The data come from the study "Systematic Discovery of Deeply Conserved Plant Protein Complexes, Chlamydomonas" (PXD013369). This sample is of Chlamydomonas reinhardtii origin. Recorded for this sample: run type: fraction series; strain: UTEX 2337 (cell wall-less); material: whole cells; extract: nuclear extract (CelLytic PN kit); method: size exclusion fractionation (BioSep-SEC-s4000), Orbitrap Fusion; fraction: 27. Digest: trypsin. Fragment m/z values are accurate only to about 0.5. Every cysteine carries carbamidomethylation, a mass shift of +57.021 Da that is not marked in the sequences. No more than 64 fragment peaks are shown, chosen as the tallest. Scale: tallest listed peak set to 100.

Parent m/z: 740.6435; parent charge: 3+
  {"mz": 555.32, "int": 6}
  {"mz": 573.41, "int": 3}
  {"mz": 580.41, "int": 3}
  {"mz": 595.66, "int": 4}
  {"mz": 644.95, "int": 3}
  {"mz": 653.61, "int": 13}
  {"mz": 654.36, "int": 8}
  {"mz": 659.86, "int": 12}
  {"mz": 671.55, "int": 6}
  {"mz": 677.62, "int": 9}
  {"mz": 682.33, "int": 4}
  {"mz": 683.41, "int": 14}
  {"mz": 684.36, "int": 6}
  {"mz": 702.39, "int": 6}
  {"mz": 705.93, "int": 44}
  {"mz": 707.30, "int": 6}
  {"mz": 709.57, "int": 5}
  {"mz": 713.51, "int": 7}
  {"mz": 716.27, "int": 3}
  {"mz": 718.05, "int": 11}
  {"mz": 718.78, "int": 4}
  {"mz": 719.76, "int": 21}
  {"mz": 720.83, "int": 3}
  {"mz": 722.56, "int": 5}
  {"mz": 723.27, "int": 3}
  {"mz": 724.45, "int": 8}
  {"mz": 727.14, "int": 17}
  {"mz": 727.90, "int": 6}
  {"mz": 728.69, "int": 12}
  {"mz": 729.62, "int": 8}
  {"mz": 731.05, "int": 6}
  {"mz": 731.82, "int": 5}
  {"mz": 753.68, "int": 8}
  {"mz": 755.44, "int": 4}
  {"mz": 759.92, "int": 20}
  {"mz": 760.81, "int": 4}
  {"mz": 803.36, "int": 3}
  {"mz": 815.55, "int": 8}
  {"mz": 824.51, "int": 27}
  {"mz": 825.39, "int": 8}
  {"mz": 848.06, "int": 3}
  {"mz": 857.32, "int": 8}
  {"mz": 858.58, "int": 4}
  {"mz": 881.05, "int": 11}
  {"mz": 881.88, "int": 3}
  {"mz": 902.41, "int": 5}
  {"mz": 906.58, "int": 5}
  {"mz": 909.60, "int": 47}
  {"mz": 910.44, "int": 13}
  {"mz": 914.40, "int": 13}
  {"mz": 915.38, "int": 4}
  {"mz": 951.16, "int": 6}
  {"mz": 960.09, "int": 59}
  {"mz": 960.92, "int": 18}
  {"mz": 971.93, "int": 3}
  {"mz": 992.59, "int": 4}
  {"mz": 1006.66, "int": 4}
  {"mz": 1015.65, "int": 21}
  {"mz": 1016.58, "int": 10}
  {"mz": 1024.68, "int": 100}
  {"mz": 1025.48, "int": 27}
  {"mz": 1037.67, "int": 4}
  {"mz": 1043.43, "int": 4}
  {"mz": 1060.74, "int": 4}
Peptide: TAETGLEAEKM(+15.99)EGGM(+15.99)EDMMK
Confidence: 0.55
Close rivals: TAETGLEAEKM(+15.99)EGGMEDM(+15.99)MK (prob. 0.30); TAETGLEAEKM(+15.99)EGGMEDMM(+15.99)K (prob. 0.10)
Peak identities, taking the likeliest candidate: y7+ at 857.32; y8+ at 914.40; y9+ at 1043.43; y11++ at 659.86; y13++ at 759.92; y14++ at 824.51; y15++ at 881.05; y16++ at 909.60; y17++ at 960.09; y18++ at 1024.68; y18+++ at 683.41; b6+ at 573.41; b7+ at 702.39; b9+ at 902.41; y18-H2O++ at 1015.65; y8+ iso1 at 915.38